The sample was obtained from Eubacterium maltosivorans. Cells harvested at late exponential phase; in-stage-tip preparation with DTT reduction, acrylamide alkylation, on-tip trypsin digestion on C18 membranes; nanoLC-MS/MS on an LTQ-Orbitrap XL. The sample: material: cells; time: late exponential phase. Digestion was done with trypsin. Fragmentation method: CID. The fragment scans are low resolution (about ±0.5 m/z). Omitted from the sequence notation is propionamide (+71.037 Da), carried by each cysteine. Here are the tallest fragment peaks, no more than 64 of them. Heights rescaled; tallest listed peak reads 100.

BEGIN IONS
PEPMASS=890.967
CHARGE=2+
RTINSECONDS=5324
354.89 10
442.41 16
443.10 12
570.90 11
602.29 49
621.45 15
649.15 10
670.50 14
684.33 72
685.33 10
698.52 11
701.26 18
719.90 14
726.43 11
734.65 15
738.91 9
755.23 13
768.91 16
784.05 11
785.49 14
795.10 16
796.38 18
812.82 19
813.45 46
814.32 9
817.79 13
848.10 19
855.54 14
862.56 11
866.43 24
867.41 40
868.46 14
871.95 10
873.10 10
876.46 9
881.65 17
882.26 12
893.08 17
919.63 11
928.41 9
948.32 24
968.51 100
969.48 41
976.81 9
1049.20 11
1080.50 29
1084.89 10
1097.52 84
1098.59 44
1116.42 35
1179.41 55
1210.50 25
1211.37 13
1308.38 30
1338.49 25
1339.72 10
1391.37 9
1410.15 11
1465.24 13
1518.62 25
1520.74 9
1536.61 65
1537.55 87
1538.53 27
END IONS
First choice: DVVEQLEAPVVETQPK (99%)
Modified residues: none
Formula: C78H129N19O28
Theoretical neutral mass: 1779.9254 Da
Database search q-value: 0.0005
Taxon: Eubacterium maltosivorans
Measured neutral mass: 1779.919 Da
Stretches of unproven order: D1-V2, A8-V10, T13-Q14, P15-K16
Explained peaks: 443.10 = b4; 602.29 = y5; 684.33 = b6; 685.33 = b6 isotope; 701.26 = y6; 734.65 = y13++; 784.05 = y14++; 796.38 = b7-NH3; 813.45 = b7; 814.32 = b7 isotope; 866.43 = b8-H2O; 867.41 = b8-NH3; 868.46 = b8-NH3 isotope; 968.51 = y9; 969.48 = y9 isotope; 1080.50 = b10; 1097.52 = y10; 1098.59 = y10 isotope; 1179.41 = b11; 1210.50 = y11; 1211.37 = y11 isotope; 1308.38 = b12; 1338.49 = y12; 1520.74 = b14-NH3; 1537.55 = b14; 1538.53 = b14 isotope